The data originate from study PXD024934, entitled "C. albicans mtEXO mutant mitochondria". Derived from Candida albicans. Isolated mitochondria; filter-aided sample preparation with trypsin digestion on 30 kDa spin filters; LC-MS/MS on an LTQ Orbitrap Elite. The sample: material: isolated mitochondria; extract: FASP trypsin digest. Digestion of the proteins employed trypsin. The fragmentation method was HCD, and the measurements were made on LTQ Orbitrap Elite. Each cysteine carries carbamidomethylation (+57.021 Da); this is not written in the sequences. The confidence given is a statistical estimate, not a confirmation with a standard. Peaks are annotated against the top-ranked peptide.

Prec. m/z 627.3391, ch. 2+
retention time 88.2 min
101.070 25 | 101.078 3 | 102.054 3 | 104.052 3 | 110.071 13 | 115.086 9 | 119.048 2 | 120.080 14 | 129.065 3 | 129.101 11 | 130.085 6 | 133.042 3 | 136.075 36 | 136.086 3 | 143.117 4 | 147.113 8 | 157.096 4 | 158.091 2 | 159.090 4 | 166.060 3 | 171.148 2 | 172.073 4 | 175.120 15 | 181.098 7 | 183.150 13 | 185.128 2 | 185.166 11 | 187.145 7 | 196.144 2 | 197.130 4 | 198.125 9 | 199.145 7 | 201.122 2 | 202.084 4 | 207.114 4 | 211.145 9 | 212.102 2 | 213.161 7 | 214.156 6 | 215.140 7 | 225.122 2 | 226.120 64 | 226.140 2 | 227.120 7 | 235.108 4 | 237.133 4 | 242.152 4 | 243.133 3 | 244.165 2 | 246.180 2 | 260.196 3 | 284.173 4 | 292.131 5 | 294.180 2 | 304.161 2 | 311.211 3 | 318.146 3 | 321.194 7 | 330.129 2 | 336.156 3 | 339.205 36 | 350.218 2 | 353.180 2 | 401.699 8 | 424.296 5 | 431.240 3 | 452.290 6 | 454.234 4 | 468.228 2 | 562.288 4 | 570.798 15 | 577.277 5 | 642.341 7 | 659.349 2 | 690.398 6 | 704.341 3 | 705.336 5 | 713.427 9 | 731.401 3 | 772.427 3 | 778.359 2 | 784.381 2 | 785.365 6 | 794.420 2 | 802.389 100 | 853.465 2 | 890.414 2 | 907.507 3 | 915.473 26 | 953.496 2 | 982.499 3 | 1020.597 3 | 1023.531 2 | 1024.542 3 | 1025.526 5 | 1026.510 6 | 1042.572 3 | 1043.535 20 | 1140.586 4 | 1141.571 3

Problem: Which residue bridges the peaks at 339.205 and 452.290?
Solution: Gap of 113.085 observed, consistent with residue mass 113.084 for leucine or isoleucine (L/I).

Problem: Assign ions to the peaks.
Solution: 175.120 is y1 +R, 304.161 is y2 +E, 577.277 is y4 +SW, 705.336 is y5 +Q, 802.389 is y6 +P, 401.699 is y6++, 915.473 is y7 +L, 1043.535 is y8 +Q, 1140.586 is y9 +P, 570.798 is y9++, 211.145 is b2 +LP, 339.205 is b3 +Q, 452.290 is b4 +L, 158.091 is y1-NH3, 784.381 is y6-H2O, 785.365 is y6-NH3, 1025.526 is y8-H2O, 1026.510 is y8-NH3, 562.288 is y9-NH3++, 321.194 is b3-H2O, 183.150 is a2, 311.211 is a3, 424.296 is a4, 198.125 is int PQ-CO, 214.156 is int QL-CO, 226.120 is int PQ, 242.152 is int QL, 101.070 is immonium Q, 102.054 is immonium E, 159.090 is immonium W, 227.120 is int PQ iso1

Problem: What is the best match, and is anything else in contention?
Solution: LPQLPQSWER
Confidence: 99%
Could also be: none

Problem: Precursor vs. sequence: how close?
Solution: The theoretical m/z is 627.3355, which gives an error of +5.8 ppm.

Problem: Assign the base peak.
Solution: It is y6 at m/z 802.389: the last 6 residues (PQSWER), charge 1+.